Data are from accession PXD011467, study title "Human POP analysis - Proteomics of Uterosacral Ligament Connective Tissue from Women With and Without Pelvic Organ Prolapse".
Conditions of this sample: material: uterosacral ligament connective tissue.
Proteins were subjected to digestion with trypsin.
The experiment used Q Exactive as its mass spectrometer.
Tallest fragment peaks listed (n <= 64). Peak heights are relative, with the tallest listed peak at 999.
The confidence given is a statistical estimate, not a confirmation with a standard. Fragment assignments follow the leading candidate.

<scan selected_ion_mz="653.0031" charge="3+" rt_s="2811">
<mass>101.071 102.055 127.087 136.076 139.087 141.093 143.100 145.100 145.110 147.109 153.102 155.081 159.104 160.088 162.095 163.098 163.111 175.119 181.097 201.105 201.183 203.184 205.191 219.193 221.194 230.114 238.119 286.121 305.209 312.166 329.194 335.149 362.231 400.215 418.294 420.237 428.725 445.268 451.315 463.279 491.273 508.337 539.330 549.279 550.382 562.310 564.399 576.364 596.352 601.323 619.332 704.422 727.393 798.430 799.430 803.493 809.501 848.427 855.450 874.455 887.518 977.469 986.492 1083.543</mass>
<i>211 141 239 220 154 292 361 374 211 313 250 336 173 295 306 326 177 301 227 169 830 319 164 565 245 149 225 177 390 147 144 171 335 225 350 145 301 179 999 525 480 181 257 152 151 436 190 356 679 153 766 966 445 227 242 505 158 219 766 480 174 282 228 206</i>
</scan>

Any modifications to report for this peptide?
Yes, the peptide carries an iTRAQ 8-plex tag on the N-terminus.

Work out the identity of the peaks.
102.06 -> E immonium; 175.12 -> y1; 286.12 -> int GPM; 312.17 -> y3-NH3; 329.19 -> y3; 362.23 -> b1; 463.28 -> a2; 491.27 -> b2; 539.33 -> y5; 562.31 -> b3; 596.35 -> y6; 601.32 -> b4-H2O; 619.33 -> b4; 727.39 -> y7; 798.43 -> y8; 799.43 -> b6-H2O; 855.45 -> y9; 874.46 -> b7; 986.49 -> y10; 1083.54 -> y11

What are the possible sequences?
[iTRAQ8plex]-GEAGPTGPMGAMGPLGPR
Confidence in the match: 99%

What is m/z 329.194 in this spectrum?
m/z 329.194 is assigned as y3, that is, the last 3 residues (GPR), charge 1+.